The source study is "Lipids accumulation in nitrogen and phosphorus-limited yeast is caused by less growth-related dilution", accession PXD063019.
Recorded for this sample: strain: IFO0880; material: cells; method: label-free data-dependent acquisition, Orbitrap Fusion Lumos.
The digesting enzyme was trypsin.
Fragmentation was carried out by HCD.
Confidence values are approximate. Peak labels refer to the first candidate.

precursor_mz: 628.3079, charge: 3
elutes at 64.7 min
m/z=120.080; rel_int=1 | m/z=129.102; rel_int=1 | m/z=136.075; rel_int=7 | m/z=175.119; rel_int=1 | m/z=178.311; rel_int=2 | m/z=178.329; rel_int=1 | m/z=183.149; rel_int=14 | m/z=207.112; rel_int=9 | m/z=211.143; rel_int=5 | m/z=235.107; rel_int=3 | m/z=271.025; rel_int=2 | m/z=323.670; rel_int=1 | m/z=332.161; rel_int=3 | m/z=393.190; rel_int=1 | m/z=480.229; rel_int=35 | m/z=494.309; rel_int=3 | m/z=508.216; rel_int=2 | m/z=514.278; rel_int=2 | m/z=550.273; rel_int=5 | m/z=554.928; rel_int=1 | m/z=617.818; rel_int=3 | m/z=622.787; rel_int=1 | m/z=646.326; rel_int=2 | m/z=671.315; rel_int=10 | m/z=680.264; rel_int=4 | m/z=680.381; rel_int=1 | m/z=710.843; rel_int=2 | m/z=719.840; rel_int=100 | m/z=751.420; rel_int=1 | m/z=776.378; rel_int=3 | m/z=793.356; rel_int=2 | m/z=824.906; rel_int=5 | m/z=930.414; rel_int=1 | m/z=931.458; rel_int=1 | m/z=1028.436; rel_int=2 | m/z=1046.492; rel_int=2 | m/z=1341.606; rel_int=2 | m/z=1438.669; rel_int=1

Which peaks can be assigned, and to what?
719.840 y13^2 | 183.149 internal PI-28 | 671.315 y12^2 | 207.112 a2 | 136.075 imm. Y | 211.143 internal PI | 550.273 y15^3 | 824.906 y15^2 | 680.264 y6 | 776.378 y14^2 | 332.161 b3 | 235.107 b2 | 793.356 y7 | 646.326 internal PPNLSH | 710.843 y13-18^2 | 1341.606 y12 | 508.216 y4 | 1438.669 y13 | 393.190 y3 | 622.787 y11^2 | 175.119 y1 | 930.414 y8

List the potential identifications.
AYPIPPNLSHIGDDMSR - confident, 99%